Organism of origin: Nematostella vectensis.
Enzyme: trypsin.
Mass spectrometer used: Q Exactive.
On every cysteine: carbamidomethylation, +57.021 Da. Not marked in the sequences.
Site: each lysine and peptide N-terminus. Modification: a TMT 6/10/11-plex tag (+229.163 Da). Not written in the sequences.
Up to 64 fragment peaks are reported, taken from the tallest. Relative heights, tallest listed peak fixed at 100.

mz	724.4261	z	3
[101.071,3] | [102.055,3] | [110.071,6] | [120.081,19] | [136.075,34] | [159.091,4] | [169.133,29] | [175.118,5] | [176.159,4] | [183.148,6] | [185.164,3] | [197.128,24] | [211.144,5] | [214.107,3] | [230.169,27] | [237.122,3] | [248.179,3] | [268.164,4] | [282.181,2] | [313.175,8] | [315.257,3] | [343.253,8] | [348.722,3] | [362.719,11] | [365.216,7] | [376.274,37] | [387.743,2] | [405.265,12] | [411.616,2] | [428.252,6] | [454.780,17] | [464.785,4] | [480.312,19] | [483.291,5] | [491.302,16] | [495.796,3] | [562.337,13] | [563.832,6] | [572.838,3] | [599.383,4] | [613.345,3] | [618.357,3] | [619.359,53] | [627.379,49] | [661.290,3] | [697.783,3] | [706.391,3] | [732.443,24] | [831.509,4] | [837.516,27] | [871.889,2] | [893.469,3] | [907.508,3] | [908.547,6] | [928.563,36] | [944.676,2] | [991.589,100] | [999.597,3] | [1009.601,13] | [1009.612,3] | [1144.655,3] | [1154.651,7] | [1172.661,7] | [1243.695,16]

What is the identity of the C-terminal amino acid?
Lysine, K.

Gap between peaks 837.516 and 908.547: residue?
Between the peaks lies a gap of 71.031, matching alanine (A), for which the residue mass is 71.037.

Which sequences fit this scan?
#1 IHFPLATYAPVIGADK (confidence 99%)

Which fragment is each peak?
991.589 b7-H2O | 619.359 y4 | 627.379 b3 | 376.274 y1 | 928.563 y7 | 136.075 imm(Y) | 169.133 internal-PV-CO | 230.169 intact tag | 837.516 b5 | 197.128 internal-PV | 732.443 y5 | 480.312 b2 | 120.081 imm(F) | 454.780 b6²⁺ | 491.302 y2 | 1243.695 b9 | 1009.601 b7 | 562.337 y3 | 362.719 b4²⁺ | 343.253 b1 | 1172.661 b8 | 1154.651 b8-H2O | 183.148 internal-PL-CO | 110.071 imm(H) | 908.547 b6 | 211.144 internal-PL | 464.785 y7²⁺ | 268.164 internal-APV | 599.383 a3 | 831.509 y6 | 613.345 b9-H2O²⁺ | 1144.655 y9-H2O | 315.257 a1 | 999.597 y8 | 282.181 internal-PLA

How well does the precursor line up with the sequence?
From the calculated m/z, 724.4258, an error of +0.4 ppm follows.

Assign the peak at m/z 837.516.
The annotation at m/z 837.516 is b5, which stands for the first 5 residues (IHFPL), charge 1+.

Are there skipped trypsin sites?
None.